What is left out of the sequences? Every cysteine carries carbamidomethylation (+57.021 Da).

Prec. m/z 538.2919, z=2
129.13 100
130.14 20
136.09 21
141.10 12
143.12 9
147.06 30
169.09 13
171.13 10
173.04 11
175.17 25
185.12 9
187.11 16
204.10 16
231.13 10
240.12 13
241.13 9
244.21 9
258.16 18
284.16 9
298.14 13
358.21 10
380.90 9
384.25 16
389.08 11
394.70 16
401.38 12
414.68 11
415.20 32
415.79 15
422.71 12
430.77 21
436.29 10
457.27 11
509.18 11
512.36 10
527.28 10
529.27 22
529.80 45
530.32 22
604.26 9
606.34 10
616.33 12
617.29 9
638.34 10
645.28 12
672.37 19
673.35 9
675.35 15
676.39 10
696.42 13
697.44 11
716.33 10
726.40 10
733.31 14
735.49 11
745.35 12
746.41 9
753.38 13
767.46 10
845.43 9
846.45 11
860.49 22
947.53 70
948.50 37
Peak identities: y1 +R at 175.17; y3 +II at 401.38; y5 +ED at 645.28; y6 +T at 746.41; y7 +N at 860.49; y7^2+ at 430.77; y8 +S at 947.53; b6 at 675.35; y3-NH3 at 384.25; precursor-H2O^2+ at 529.27; y8 iso1 at 948.50
Shortlist:
1) KSNTEDIIR (confidence 98%)
Formula: C44H78N14O17 | Theoretical neutral mass: 1074.5669 Da | Explained intensity: 25% | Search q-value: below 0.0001 | Species: Nitrosopumilus maritimus | Residues whose order the peaks leave open: E5-D6

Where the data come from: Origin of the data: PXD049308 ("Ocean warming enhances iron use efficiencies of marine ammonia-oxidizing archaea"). The biological source of the sample is Nitrosopumilus maritimus SCM1. Experimental condition: strain: SCM1; material: whole cells; medium: trace metal clean medium with 1 mM ammonia. The protein sample was treated with trypsin for digestion. The instrument used was Orbitrap Fusion. Expect fragment mass errors of up to 0.5 m/z.